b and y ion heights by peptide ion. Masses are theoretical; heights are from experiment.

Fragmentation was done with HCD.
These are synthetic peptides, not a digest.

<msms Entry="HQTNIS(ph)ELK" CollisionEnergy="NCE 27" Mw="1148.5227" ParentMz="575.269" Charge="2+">
<mass>147.113 260.197 266.125 481.215 556.238 594.299 884.412 890.340 1003.424</mass>
<intensity>62 72 100 9 8 8 26 10 10</intensity>
<label>"y1" "y2" "b2" "b4" "y4" "b5" "y7" "b7" "b8"</label>
</msms>

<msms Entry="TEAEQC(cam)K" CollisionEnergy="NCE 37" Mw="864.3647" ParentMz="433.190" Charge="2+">
<mass>147.113 231.098 302.135 307.143 435.202 564.245 635.282 764.324</mass>
<intensity>19 48 5 100 19 20 61 10</intensity>
<label>"y1" "b2" "b3" "y2" "y3" "y4" "y5" "y6"</label>
</msms>

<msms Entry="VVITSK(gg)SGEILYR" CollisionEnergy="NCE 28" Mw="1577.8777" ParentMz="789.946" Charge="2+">
<mass>175.119 199.144 312.228 338.182 413.276 451.266 540.296 564.350 583.812 634.336 690.878 693.393 740.412 742.446 750.414 829.478 837.446 1015.542 1079.584 1128.626 1166.616 1241.710 1267.664 1380.748</mass>
<intensity>19 81 26 22 19 26 14 15 32 78 100 6 14 9 44 6 93 4 36 5 73 4 94 40</intensity>
<label>"y1" "b2" "b3" "y2" "b4" "y3" "y8(2+)" "y4" "y9(2+)" "y10(2+)" "y11(2+)" "y5" "y12(2+)" "b6" "y6" "b7" "y7" "b9" "y8" "b10" "y9" "b11" "y10" "y11"</label>
</msms>

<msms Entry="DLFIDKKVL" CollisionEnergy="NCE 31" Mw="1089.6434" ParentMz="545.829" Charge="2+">
<mass>132.102 229.118 231.170 358.239 359.265 376.187 430.747 431.773 480.282 487.360 488.315 602.387 604.298 715.471 860.488 862.540 959.556</mass>
<intensity>14 81 18 6 16 58 1 100 31 21 15 40 4 43 23 39 7</intensity>
<label>"y1" "b2" "y2" "y6(2+)" "y3" "b3" "b7(2+)" "y7(2+)" "b8(2+)" "y4" "y8(2+)" "y5" "b5" "y6" "b7" "y7" "b8"</label>
</msms>

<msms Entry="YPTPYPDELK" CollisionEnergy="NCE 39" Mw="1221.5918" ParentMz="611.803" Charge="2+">
<mass>147.113 260.197 261.123 362.171 389.239 431.221 459.224 481.745 504.266 601.319 764.383 861.435 962.483 1059.536</mass>
<intensity>16 15 38 9 10 10 2 1 6 100 18 38 10 1</intensity>
<label>"y1" "y2" "b2" "b3" "y3" "y7(2+)" "b4" "y8(2+)" "y4" "y5" "y6" "y7" "y8" "y9"</label>
</msms>

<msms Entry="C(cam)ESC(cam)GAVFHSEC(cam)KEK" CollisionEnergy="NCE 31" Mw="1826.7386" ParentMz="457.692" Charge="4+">
<mass>147.113 276.155 282.644 290.081 306.476 355.499 377.113 388.522 390.681 404.250 431.208 459.211 484.552 532.745 537.143 564.281 582.279 594.165 617.798 646.309 665.202 693.324 726.324 780.356 917.415 1064.483</mass>
<intensity>21 11 7 36 2 7 32 7 5 5 2 98 2 100 5 15 76 43 30 48 11 11 3 71 28 7</intensity>
<label>"y1" "y2" "y4(2+)" "b2" "y7(3+)" "y8(3+)" "b3" "y9(3+)" "y6(2+)" "y3" "y11(3+)" "y7(2+)" "y12(3+)" "y8(2+)" "b4" "y4" "y9(2+)" "b5" "y10(2+)" "y11(2+)" "b6" "y5" "y12(2+)" "y6" "y7" "y8"</label>
</msms>

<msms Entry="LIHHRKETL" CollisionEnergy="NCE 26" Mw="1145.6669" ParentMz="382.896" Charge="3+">
<mass>132.102 227.175 233.150 251.150 364.234 392.227 457.770 460.757 508.293 517.299 646.388 783.447</mass>
<intensity>4 3 2 7 5 16 3 100 10 51 5 16</intensity>
<label>"y1" "b2" "y2" "b4(2+)" "b3" "y6(2+)" "b7(2+)" "y7(2+)" "b8(2+)" "y8(2+)" "y5" "y6"</label>
</msms>

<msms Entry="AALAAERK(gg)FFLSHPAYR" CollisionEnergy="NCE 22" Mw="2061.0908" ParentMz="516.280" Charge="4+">
<mass>143.081 253.640 256.166 327.203 365.685 463.264 495.761 506.272 512.612 519.616 536.799 555.627 569.296 579.306 602.985 640.680 643.331 664.359 730.363 778.920 843.447</mass>
<intensity>12 4 11 4 1 1 3 7 2 1 2 9 2 46 94 100 1 15 1 2 1</intensity>
<label>"b2" "y4(2+)" "b3" "b4" "y6(2+)" "b8(2+)" "y8(2+)" "y4" "y11(3+)" "b13(3+)" "b9(2+)" "y12(3+)" "y9(2+)" "y13(3+)" "y14(3+)" "y15(3+)" "y5" "y16(3+)" "y6" "b13(2+)" "y7"</label>
</msms>

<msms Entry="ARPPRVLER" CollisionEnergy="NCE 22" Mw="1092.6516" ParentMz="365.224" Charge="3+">
<mass>175.119 228.146 258.661 289.680 304.162 339.214 385.238 395.756 417.246 433.764 460.277 516.314</mass>
<intensity>15 12 1 13 4 1 3 4 9 100 31 10</intensity>
<label>"y1" "b2" "y4(2+)" "b5(2+)" "y2" "b6(2+)" "y6(2+)" "b7(2+)" "y3" "y7(2+)" "b8(2+)" "y4"</label>
</msms>

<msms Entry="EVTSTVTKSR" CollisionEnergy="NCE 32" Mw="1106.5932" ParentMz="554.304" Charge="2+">
<mass>175.119 229.118 262.151 346.208 389.725 390.246 440.248 491.294 590.362 691.410 778.442 879.489</mass>
<intensity>8 18 5 6 11 5 46 34 24 33 37 100</intensity>
<label>"y1" "b2" "y2" "y6(2+)" "y7(2+)" "y3" "y8(2+)" "y4" "y5" "y6" "y7" "y8"</label>
</msms>